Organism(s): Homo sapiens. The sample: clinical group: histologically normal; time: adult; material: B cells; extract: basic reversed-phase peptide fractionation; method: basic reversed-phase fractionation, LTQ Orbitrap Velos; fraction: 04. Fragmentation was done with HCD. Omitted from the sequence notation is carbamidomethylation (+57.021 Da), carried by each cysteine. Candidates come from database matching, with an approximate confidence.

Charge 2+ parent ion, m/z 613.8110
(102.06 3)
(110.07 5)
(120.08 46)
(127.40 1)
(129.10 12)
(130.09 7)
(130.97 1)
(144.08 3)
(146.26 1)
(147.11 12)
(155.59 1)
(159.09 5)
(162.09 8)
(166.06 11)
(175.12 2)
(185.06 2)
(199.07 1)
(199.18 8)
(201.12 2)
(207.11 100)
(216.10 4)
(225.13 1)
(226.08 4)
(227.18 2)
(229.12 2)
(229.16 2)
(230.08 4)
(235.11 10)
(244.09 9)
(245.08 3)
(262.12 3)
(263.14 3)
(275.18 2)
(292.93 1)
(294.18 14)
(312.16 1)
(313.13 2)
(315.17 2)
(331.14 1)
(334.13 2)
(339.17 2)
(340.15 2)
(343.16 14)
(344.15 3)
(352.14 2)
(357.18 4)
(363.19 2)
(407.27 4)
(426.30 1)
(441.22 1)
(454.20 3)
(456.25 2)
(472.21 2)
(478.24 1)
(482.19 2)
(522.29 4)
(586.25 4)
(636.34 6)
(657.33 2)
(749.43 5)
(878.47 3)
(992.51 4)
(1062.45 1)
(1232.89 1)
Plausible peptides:
* SFNELNDLFK - 0.99
Modified residues: none
Theoretical neutral mass: 1225.5979 Da
Precursor mass error: +7.8 ppm
Source protein: Plastin-2 (LCP1, P13796)
Residues: 30-39
Residues the ladder does not order: S1-F2
Assignments:
- immonium E, 102.06
- immonium F, 120.08
- y1-H2O, 129.10
- y1-NH3, 130.09
- y1, 147.11
- internal DL-CO, 201.12
- a2, 207.11
- internal NE-CO, 216.10
- internal NE-H2O, 226.08
- internal DL, 229.12
- internal ND, 230.08
- b2, 235.11
- internal NE, 244.09
- internal FN, 262.12
- y2, 294.18
- b3-H2O, 331.14
- internal NEL-H2O, 339.17
- internal LND, 343.16
- internal NEL, 357.18
- y3, 407.27
- internal LNDL, 456.25
- internal ELND, 472.21
- y4, 522.29
- y5, 636.34
- y6, 749.43
- y7, 878.47
- y8, 992.51